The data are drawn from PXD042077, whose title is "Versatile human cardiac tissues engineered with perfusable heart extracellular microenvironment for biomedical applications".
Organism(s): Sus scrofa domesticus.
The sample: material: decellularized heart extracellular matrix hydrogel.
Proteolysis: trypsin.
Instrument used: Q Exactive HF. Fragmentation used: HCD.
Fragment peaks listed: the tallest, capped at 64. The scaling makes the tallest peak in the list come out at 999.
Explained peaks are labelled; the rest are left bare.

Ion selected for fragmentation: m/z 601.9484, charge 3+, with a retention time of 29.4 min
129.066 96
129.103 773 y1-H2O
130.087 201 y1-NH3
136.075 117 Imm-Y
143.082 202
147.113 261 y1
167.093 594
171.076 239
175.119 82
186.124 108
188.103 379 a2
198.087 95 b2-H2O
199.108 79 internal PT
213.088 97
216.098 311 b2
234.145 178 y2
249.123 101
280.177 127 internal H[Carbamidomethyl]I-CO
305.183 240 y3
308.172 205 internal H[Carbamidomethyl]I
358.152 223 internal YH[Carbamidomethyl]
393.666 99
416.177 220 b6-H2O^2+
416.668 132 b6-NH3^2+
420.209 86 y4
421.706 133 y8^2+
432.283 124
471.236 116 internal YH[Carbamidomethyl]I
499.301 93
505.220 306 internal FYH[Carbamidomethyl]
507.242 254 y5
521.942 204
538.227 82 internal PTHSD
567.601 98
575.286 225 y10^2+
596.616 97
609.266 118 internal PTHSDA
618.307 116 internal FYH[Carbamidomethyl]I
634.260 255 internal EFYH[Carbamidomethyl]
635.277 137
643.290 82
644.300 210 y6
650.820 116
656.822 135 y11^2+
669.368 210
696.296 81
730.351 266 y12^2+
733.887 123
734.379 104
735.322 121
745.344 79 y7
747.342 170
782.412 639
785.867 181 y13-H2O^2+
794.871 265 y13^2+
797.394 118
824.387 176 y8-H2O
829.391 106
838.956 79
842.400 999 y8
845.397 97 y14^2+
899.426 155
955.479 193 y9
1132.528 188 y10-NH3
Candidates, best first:
  NTEFYH[Carbamidomethyl]IPTHSDASK (prob. 0.90)
Modified residues: carbamidomethylation on H6; Molecular formula: C79H114N22O27; Monoisotopic mass: 1802.8224 Da; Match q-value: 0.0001; Precursor neutral mass: 1802.823 Da; Residues whose order the peaks leave open: none